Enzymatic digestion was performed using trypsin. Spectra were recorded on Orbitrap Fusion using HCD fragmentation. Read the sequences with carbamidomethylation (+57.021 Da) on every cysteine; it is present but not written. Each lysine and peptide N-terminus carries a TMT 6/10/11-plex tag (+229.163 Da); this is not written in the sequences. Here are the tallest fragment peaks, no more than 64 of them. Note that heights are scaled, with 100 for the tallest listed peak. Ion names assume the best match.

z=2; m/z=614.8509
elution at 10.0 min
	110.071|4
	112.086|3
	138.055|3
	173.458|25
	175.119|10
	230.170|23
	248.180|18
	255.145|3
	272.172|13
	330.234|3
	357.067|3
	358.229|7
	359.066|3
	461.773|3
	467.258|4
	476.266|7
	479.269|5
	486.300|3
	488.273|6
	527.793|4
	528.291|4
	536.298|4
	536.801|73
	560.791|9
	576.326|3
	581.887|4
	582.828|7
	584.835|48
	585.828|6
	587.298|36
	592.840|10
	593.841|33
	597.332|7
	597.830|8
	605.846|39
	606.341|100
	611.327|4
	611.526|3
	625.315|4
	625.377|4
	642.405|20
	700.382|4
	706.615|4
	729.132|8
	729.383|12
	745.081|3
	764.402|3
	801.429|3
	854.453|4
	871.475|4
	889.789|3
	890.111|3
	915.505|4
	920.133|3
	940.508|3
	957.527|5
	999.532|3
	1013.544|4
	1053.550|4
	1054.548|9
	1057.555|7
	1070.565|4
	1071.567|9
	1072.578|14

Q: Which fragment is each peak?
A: y1 = 175.119, y2 = 272.172, y5 = 642.405, y7 = 871.475, b1 = 358.229, b3 = 587.298, b4 = 700.382, b5 = 801.429, b6 = 957.527, b6++ = 479.269, b7++ = 527.793, y2-NH3 = 255.145, y5-NH3 = 625.377, y7-NH3 = 854.453, b6-NH3 = 940.508, a1 = 330.234, parent-H2O++ = 605.846, parent-NH3++ = 606.341, Imm-R-NH3 = 112.086, cleaved tag = 230.170, b7++ 13C = 528.291

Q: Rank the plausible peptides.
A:
1. QNDLTRPR - 99%

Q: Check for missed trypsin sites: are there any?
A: It has none.